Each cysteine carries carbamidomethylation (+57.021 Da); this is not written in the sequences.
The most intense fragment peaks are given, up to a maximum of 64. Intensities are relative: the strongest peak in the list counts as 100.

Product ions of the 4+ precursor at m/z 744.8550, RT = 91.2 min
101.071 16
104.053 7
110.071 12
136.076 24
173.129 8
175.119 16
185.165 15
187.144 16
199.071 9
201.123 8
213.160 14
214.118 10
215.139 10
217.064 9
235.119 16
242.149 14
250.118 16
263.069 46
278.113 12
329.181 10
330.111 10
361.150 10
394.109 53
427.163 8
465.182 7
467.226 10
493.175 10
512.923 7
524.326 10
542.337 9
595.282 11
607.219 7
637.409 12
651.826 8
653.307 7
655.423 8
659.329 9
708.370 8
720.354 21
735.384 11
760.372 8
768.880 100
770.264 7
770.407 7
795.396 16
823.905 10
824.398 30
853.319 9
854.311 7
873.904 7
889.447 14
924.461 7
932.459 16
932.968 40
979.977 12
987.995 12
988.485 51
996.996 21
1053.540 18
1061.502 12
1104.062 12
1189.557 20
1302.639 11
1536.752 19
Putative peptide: M[Oxidation]DMVNYTIQSLQPHLQEHSIQYER
Certainty: very high, 98%
Competing matches: none
PTMs: oxidation on M1 | Molecular formula: C128H198N36O42S2 | Calculated mass: 2975.3906 Da | Error: +0.1 ppm | Backbone bonds with an ion: 20 of 23 | Taxon: Homo sapiens | Order not shown by the fragments: M1-D2, L11-Q12, Y22-E23
Matched peaks: imm(Q) 101.071; imm(M) 104.053; imm(H) 110.071; imm(Y) 136.076; int. SL-CO 173.129; y1 175.119; int. TI-CO 187.144; b2-CH4SO 199.071; int. SL 201.123; int. VN 214.118; int. TI 215.139; int. PH 235.119; int. IQ 242.149; int. NY-CO 250.118; b2 263.069; int. NY 278.113; int. IQS 329.181; b3-CH4SO 330.111; b3 394.109; a4 465.182; y3 467.226; b4 493.175; y12+++ 512.923; y4 595.282; b5 607.219; y10++ 651.826; y5 708.370; y11++ 720.354; y12-NH3++ 760.372; y12++ 768.880; y6 795.396; y13-H2O++ 823.905; y13-NH3++ 824.398; b7-H2O 853.319; b7-NH3 854.311; y14++ 889.447; y15-NH3++ 924.461; y7 932.459; y15++ 932.968; y16-H2O++ 987.995; y16-NH3++ 988.485; y16++ 996.996; y17++ 1053.540; y8 1061.502; y18++ 1104.062; y9 1189.557; y10 1302.639; y12 1536.752

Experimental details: The sample is from Homo sapiens. Experimental condition: material: ejaculated spermatozoa. enzyme=trypsin. The experiment used HCD for fragmentation.